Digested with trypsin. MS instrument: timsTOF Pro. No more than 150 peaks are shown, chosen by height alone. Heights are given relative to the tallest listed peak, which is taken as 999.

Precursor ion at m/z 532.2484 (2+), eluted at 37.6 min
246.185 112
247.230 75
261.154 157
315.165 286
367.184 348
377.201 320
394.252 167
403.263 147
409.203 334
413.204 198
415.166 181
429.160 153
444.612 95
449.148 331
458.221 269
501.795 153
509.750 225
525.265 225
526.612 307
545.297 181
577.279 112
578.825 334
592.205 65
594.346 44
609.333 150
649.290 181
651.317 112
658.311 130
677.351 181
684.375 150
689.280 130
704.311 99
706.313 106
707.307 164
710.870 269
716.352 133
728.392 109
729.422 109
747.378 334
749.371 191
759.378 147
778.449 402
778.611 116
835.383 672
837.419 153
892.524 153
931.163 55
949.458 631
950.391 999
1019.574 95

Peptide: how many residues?
Residue count: 8.

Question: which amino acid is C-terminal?
Lysine, K.

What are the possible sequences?
* IDWNC[Carbamidomethyl]EVK 98%

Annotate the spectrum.
246.185 is y2, 649.290 is y5, 835.383 is y6, 950.391 is y7, 689.280 is b5

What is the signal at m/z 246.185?
What appears at m/z 246.185 is y2, namely the last 2 residues (VK), charge 1+.